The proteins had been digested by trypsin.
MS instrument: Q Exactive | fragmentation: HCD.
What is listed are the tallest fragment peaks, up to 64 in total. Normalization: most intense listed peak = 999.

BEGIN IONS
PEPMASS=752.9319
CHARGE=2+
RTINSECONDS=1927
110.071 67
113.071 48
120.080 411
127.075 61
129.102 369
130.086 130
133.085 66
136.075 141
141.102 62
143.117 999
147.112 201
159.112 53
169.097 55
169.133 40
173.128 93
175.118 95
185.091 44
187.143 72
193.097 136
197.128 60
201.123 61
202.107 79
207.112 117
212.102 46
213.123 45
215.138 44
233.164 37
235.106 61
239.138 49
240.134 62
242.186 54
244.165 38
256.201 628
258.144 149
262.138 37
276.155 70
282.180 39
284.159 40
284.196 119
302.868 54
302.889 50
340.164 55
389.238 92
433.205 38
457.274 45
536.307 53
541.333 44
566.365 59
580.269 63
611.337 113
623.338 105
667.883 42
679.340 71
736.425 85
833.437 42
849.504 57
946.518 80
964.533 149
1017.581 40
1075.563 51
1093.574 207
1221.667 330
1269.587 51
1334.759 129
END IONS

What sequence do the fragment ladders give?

Precursor (2+) at m/z 752.9319: neutral mass 1503.849 Da.

Here is the y series, read from the C-terminus and starting from water plus a proton (19.018):
y1 147.112: +128.094 = K
y2 276.155: +129.043 = E
y3 389.238: +113.083 = L/I
y4 536.307: +147.069 = F
y5 623.338: +87.031 = S
y6 736.425: +113.087 = L/I
y7 849.504: +113.079 = L/I
y8 964.533: +115.029 = D
y9 1093.574: +129.041 = E
y10 1221.667: +128.093 = K
y11 1334.759: +113.092 = L/I
From the last y ion up to MH+: 170.10 = L/I with the terminal +57.02

For the b series, read from the N-terminus and start from a proton (1.007):
b? 284.196: +283.189 = a gap that this step does not resolve
b? 541.333: +257.137 = tentatively E + K, or R + T, order unknown

With a calculated mass of 1503.855 Da, [+57.0215]-ILKEDILSFLEK is the matched peptide. The mass differences alone cannot distinguish L from I.

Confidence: 90%
Assignments: 120.080 Imm-F, 129.102 y1-H2O, 130.086 y1-NH3, 143.117 a1, 147.112 y1, 173.128 internal-LS-CO, 201.123 internal-LS, 207.112 internal-SF-CO, 235.106 internal-SF, 242.186 internal-LK, 256.201 a2, 258.144 y2-H2O, 276.155 y2, 284.196 b2, 389.238 y3, 536.307 y4, 541.333 b4, 611.337 y10^2, 623.338 y5, 667.883 y11^2, 736.425 y6, 849.504 y7, 946.518 y8-H2O, 964.533 y8, 1075.563 y9-H2O, 1093.574 y9, 1221.667 y10, 1334.759 y11